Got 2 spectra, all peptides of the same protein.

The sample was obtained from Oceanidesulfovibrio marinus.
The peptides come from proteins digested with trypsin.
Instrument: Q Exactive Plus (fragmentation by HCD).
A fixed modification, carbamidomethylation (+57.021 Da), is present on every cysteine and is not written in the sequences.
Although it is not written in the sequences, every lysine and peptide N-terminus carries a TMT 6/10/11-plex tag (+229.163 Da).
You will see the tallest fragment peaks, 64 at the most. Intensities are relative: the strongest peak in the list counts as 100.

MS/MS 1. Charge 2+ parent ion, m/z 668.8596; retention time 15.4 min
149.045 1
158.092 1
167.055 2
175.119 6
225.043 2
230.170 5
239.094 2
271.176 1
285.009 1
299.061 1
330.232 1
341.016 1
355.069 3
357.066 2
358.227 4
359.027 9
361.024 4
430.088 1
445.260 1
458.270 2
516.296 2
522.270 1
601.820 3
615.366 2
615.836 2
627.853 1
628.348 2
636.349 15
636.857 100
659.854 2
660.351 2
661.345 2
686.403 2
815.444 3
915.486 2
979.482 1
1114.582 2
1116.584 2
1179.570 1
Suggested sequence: QSAVAESM[Oxidation]LR (99%)
Explained peaks: 158.092 (y1-NH3); 175.119 (y1); 230.170 (tag ion); 271.176 (y2-NH3); 330.232 (a1); 358.227 (b1); 445.260 (b2); 458.270 (y4-CH4SO); 516.296 (b3); 522.270 (y4); 615.366 (b4); 636.857 (parent-CH4SO++); 659.854 (parent-H2O++); 660.351 (parent-H2O++ isotope); 686.403 (b5); 815.444 (b6); 915.486 (y9-CH4SO); 979.482 (y9)

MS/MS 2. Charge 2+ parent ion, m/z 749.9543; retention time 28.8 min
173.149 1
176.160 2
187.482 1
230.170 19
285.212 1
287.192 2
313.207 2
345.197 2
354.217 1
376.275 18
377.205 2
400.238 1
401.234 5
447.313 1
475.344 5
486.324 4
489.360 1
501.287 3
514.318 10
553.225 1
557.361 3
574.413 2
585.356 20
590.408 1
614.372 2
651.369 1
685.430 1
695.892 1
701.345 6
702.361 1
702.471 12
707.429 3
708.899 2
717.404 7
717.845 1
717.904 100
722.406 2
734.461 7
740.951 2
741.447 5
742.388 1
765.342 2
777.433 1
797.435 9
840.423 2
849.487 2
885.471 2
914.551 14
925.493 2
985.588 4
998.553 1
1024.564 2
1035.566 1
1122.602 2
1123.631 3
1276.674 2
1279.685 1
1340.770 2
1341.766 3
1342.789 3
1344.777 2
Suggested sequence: GNLAPDGAVVK (99%)
Explained peaks: 230.170 (tag ion); 287.192 (b1); 376.275 (y1); 401.234 (b2); 475.344 (y2); 486.324 (a3); 514.318 (b3); 557.361 (a4); 574.413 (y3); 585.356 (b4); 702.471 (y5); 740.951 (parent-H2O++); 797.435 (b6); 914.551 (y7); 925.493 (b8); 985.588 (y8); 1024.564 (b9); 1123.631 (b10)

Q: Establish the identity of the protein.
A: Dihydroxy-acid dehydratase (ilvD, A0A6P1ZKK4).

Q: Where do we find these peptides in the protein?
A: GNLAPDGAVVK (380-390), QSAVAESMLR (391-400).

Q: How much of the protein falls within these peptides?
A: Of the 559 residues in the protein, the peptides cover 21, or 4%.